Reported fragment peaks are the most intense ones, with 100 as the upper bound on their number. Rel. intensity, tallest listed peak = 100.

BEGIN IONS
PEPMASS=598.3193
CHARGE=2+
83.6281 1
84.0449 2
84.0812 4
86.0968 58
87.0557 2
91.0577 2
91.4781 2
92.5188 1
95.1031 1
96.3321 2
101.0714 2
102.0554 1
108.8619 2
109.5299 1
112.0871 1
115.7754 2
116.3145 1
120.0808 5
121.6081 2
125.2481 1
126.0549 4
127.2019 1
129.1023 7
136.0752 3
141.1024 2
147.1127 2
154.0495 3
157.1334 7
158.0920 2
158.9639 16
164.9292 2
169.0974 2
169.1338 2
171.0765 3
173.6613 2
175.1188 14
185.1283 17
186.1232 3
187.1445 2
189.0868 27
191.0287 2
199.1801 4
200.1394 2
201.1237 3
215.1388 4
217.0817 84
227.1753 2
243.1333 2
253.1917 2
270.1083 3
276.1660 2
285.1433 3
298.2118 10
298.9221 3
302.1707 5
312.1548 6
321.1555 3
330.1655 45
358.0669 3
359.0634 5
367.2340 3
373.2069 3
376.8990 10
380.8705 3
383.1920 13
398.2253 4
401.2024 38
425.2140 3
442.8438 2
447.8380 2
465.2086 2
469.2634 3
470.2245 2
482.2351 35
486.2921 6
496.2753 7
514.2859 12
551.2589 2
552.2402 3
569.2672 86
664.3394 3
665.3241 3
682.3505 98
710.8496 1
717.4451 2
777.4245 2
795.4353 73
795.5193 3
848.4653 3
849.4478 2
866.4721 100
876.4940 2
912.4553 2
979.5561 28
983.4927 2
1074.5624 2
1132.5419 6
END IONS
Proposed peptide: SEIALLSGSYR
Match confidence: very high
Matched intensity: 84% | Bonds covered: 8 of 10 | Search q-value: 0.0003 | Precursor neutral mass: 1194.624 Da
Peak labels:
  175.12 y1
  425.21 y3
  482.24 y4
  569.27 y5
  682.35 y6
  795.44 y7
  398.23 y7 2+
  866.47 y8
  979.56 y9
  217.08 b2
  330.17 b3
  401.20 b4
  514.29 b5
  158.09 y1-NH3
  321.16 y2-NH3
  465.21 y4-NH3
  551.26 y5-H2O
  552.24 y5-NH3
  664.34 y6-H2O
  665.32 y6-NH3
  777.42 y7-H2O
  848.47 y8-H2O
  849.45 y8-NH3
  312.15 b3-H2O
  383.19 b4-H2O
  496.28 b5-H2O
  189.09 a2
  302.17 a3
  373.21 a4
  486.29 a5
  157.13 internal IA-CO
  185.13 internal IA
  199.18 internal LL-CO
  201.12 internal LS
  215.14 internal EI-CO
  227.18 internal LL
  243.13 internal EI
  298.21 internal IAL
  84.04 immonium E-H2O
  86.10 immonium L/I
  102.06 immonium E
  112.09 immonium R-NH3
  136.08 immonium Y

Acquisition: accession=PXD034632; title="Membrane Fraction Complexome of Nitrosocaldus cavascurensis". Sampled organism(s): Candidatus Nitrosocaldus cavascurensis. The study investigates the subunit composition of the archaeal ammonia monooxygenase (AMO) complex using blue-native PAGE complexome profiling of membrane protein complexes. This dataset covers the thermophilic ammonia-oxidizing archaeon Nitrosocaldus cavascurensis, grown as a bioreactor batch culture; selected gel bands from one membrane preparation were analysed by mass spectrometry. Experimental condition: material: cell membrane fraction; medium: freshwater medium with 1 mM ammonium chloride and 1 mM pyruvate; setting: bioreactor batch culture at 68 °C, pH 7.0; extract: n-dodecyl-beta-D-maltoside solubilized membrane proteins, blue-native PAGE gel bands. Digestion: trypsin. Data acquired on Q Exactive HF. The software merged each recognised isotope cluster into one peak at charge 1.